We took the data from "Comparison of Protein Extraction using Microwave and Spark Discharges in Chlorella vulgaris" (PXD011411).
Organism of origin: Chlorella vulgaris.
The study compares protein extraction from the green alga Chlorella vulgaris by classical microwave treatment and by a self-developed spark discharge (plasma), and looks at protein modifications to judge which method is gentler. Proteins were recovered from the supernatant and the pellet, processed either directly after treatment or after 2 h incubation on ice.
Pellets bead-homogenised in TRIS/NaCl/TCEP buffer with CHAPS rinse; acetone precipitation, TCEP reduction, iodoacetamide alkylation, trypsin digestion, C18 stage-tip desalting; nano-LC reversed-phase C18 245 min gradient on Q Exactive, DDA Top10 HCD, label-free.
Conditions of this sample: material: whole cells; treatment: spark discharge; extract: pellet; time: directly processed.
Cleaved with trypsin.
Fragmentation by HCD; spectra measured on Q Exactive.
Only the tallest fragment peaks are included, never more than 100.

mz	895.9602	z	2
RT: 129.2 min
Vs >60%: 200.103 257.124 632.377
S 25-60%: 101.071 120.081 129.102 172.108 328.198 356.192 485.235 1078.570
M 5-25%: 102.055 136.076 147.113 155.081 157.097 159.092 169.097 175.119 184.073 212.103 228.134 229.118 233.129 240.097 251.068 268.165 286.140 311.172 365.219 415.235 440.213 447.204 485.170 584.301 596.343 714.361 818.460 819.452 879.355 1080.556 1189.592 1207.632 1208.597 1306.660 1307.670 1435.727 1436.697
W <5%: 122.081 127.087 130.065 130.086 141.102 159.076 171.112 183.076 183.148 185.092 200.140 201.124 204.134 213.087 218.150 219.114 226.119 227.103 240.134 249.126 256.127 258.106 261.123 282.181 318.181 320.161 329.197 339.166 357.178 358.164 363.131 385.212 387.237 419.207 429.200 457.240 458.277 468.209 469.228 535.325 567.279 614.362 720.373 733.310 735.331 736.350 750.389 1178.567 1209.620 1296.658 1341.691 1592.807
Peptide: (cam)-AAGVEVEPYWPGLFAK - more likely than not
Neutral mass: 1789.906 Da
Marked peaks:
147.113  y1
218.150  y2
365.219  y3
535.325  y5
632.377  y6
818.460  y7
1078.570  y9
1435.727  y12
200.103  b2
257.124  b3
356.192  b4
485.235  b5
584.301  b6
129.102  y1-H2O
130.086  y1-NH3
200.140  y2-H2O
201.124  y2-NH3
101.071  a1
172.108  a2
328.198  a4
457.240  a5
127.087  internal PG-CO
155.081  internal PG
157.097  internal GV
171.112  internal GL
219.114  internal FA
227.103  internal EP
228.134  internal AGV
229.118  internal VE
233.129  internal PY-CO
261.123  internal PY
268.165  internal PGL
286.140  internal GVE
318.181  internal GLF
357.178  internal AGVE
358.164  internal EVE
415.235  internal PGLF
447.204  internal PYW
714.361  internal PYWPGL
102.055  imm E
120.081  imm F
136.076  imm Y
159.092  imm W